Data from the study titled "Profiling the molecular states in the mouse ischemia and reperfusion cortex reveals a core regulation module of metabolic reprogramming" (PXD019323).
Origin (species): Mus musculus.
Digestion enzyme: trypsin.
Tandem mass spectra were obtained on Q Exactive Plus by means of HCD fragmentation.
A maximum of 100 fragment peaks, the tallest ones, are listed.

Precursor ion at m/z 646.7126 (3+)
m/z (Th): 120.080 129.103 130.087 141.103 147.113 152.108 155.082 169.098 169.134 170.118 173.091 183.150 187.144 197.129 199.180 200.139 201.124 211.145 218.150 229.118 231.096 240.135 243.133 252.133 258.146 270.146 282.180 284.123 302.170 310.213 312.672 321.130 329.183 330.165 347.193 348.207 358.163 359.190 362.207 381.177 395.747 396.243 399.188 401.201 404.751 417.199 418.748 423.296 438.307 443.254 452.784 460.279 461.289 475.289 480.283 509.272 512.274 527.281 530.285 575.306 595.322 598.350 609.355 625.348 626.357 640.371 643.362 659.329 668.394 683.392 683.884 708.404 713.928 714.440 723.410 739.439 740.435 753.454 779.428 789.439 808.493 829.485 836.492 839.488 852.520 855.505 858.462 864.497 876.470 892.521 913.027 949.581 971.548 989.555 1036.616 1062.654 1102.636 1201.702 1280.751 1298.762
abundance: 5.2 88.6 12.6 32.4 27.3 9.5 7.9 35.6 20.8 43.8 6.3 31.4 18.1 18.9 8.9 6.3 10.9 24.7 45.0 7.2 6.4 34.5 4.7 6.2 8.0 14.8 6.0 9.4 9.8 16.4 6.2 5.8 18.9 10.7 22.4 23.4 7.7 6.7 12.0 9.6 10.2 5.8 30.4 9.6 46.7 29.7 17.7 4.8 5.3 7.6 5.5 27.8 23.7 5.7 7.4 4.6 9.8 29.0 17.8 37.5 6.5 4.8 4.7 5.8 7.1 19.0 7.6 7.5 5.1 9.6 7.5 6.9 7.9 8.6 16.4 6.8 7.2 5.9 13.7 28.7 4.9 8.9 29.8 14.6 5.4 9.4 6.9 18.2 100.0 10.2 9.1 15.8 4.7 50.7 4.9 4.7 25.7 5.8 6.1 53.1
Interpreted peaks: {"147.113": "y1+ +K", "218.150": "y2+ +A", "347.193": "y3+ +E", "460.279": "y4+ +I", "575.306": "y5+ +D", "789.439": "y6+ +K[hydroxyisobutyryl]", "876.470": "y7+ +S", "989.555": "y8+ +L", "1102.636": "y9+ +L", "1201.702": "y10+ +V", "1298.762": "y11+ +P", "713.928": "y12++ +K", "864.497": "y15++ +ATE", "913.027": "y16++ +P", "211.145": "b2+ +LP", "282.180": "b3+ +A", "512.274": "b5+ +TE", "640.371": "b6+ +K", "836.492": "b8+ +PV", "418.748": "b8++", "949.581": "b9+ +L", "475.289": "b9++", "1062.654": "b10+ +L", "129.103": "y1-H2O+", "130.087": "y1-NH3+", "200.139": "y2-H2O+", "201.124": "y2-NH3+", "329.183": "y3-H2O+", "330.165": "y3-NH3+", "443.254": "y4-NH3+", "858.462": "y7-H2O+", "971.548": "y8-H2O+", "1280.751": "y11-H2O+", "183.150": "a2+", "808.493": "a8+", "141.103": "int. PA-CO", "155.082": "int. AT-H2O", "169.098": "int. PA", "169.134": "int. PV-CO", "173.091": "int. AT", "197.129": "int. PV", "229.118": "int. DI", "231.096": "int. TE", "240.135": "int. EK-H2O", "243.133": "int. IE", "252.133": "int. PAT-H2O", "258.146": "int. EK", "270.146": "int. PAT", "302.170": "int. SK[hydroxyisobutyryl]", "310.213": "int. PVL", "358.163": "int. DIE", "399.188": "int. PATE", "417.199": "int. SK[hydroxyisobutyryl]D", "423.296": "int. PVLL", "438.307": "int. KPVL", "527.281": "int. PATEK", "530.285": "int. LSK[hydroxyisobutyryl]D"}
Assignment: LPATEKPVLLSK[hydroxyisobutyryl]DIEAK
P(correct): 90%
Calculated mass: 1937.1085 Da | Mass error: +3.9 ppm | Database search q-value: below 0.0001 | Organism: Mus musculus | Precursor neutral mass: 1937.116 Da | Order taken from the database: T4-E5